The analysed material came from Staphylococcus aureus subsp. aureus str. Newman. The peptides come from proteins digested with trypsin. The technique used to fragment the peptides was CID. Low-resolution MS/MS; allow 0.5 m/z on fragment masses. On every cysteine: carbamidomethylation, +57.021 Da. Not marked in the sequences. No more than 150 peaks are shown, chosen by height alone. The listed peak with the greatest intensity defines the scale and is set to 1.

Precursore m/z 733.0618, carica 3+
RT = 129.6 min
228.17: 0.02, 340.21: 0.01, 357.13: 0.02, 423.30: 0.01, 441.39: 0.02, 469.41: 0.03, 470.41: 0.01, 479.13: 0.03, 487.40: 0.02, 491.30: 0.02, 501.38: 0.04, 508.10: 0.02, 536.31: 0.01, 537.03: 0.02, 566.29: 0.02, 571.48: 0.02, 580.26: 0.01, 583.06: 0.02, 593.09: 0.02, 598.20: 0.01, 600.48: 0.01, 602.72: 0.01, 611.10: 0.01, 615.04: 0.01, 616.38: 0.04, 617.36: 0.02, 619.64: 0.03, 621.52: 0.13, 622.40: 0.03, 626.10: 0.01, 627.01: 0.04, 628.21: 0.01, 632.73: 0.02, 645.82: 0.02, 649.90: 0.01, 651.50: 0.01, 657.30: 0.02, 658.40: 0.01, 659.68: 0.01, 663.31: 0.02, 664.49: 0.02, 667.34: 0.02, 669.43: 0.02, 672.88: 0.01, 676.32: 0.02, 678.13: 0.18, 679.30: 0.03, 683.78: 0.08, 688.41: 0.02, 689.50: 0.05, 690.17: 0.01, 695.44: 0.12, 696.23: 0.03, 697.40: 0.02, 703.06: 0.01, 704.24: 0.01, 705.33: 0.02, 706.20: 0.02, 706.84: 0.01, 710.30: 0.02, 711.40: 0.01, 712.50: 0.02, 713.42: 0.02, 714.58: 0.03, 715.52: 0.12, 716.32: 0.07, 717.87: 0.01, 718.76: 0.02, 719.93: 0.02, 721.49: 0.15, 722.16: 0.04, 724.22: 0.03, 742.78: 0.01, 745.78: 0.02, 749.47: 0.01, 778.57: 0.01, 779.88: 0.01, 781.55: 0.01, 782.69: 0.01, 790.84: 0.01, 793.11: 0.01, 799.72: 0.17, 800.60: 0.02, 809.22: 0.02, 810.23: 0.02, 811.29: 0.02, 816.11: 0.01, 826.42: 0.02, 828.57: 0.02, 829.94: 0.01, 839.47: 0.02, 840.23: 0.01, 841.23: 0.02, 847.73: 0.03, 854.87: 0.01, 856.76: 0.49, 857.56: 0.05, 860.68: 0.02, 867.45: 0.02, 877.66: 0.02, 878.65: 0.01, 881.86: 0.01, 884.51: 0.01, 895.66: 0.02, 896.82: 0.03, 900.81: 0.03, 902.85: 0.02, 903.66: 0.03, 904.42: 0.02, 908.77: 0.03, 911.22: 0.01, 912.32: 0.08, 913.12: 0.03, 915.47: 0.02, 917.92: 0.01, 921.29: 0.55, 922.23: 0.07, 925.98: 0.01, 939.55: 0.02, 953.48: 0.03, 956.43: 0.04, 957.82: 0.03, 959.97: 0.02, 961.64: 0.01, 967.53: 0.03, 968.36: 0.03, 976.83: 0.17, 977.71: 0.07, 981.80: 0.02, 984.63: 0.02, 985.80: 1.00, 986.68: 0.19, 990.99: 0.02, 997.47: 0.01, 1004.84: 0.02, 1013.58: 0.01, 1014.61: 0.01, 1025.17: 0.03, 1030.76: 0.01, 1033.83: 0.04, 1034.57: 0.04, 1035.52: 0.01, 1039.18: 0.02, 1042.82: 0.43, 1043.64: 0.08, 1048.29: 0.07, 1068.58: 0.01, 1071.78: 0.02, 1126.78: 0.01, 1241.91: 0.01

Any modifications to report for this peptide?
The answer is no.

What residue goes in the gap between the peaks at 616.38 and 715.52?
The residue matching the gap of 99.14 is valine (V), residue mass 99.07.

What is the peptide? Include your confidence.
INEENNELGIDQLVDIIKK
Estimated probability: 99%

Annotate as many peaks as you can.
501.38 y4
616.38 y5
715.52 y6
828.57 y7
678.13 y12++
799.72 y14++
856.76 y15++
921.29 y16++
985.80 y17++
1042.82 y18++
695.44 y18+++
956.43 b8
621.52 y11++ or b11++
912.32 y16-H2O++ or y16-NH3++
976.83 y17-H2O++ or y17-NH3++
617.36 y5 isotope

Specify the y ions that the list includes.
y4, y5, y6, y7, y12, y14, y15, y16, y17 and y18.

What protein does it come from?
Putative pre-16S rRNA nuclease (NWMN_1517, A6QHF7), residues 36 to 54.

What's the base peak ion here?
The m/z 985.80 peak is y17++, meaning the last 17 residues (EENNELGIDQLVDIIKK), charge 2+.

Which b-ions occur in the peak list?
b8.